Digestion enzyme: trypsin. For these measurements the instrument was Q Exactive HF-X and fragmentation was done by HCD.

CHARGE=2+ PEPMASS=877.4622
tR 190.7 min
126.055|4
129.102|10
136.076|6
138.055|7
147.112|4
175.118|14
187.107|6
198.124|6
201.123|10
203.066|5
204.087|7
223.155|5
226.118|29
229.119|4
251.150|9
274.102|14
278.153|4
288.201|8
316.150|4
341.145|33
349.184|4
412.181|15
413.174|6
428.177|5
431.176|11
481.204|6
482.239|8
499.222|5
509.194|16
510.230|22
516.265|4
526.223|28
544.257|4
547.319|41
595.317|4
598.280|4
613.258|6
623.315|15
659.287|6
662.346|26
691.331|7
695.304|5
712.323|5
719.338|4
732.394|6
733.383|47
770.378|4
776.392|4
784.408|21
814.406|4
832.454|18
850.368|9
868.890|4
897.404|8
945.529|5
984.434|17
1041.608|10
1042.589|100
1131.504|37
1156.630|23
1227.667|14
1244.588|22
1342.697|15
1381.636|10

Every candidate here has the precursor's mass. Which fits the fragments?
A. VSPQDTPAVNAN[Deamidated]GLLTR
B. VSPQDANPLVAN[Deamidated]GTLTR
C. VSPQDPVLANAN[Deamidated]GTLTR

B
b and y ions with a match: 5 for A, 14 for B and 8 for C.

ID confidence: 99%
Assigned peaks: [(175.118, "y1"), (187.107, "b2"), (198.124, "internal-PQ-CO"), (226.118, "internal-PQ"), (274.102, "internal-N[Deamidated]GT"), (341.145, "internal-PQD"), (412.181, "internal-PQDA"), (428.177, "internal-SPQD"), (526.223, "internal-PQDAN"), (547.319, "y5"), (598.280, "b6"), (662.346, "y6"), (695.304, "b7-NH3"), (712.323, "b7"), (733.383, "y7"), (784.408, "y15++"), (832.454, "y8"), (945.529, "y9"), (1042.589, "y10"), (1156.630, "y11"), (1227.667, "y12"), (1342.697, "y13")]